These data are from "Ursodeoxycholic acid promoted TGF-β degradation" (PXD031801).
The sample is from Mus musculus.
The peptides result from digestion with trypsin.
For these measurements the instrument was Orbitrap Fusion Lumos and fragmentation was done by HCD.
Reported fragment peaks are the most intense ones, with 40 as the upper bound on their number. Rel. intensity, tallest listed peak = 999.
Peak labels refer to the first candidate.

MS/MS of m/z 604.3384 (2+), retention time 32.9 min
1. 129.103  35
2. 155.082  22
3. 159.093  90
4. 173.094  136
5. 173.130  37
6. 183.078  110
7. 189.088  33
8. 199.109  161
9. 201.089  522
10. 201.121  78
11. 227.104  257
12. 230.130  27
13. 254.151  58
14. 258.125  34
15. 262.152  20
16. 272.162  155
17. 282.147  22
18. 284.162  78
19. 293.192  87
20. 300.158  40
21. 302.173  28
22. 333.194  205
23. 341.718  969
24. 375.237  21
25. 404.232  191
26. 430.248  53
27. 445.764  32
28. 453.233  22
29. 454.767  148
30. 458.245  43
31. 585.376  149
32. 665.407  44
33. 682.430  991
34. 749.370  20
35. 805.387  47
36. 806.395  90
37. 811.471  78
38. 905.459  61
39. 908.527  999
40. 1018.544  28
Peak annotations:
173.094 → a(2)
183.078 → b(2)-H2O
199.109 → int PE-CO
201.089 → b(2)
227.104 → int PE
262.152 → y(2)
272.162 → a(3)
282.147 → b(3)-H2O
293.192 → y(5)++
300.158 → b(3)
341.718 → y(6)++
375.237 → y(3)
445.764 → y(8)-H2O++
454.767 → y(8)++
585.376 → y(5)
665.407 → y(6)-NH3
682.430 → y(6)
811.471 → y(7)
908.527 → y(8)
Proposed peptide: EAVPEPPLLSR, 99%
PTMs: none
Formula: C54H90N14O17
Mass error: +1.2 ppm
Cleavages seen: 7 of 10
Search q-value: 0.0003
Protein's organism: Mus musculus
Neutral mass: 1206.662 Da
Order not shown by the fragments: E1-A2, P7-L8, S10-R11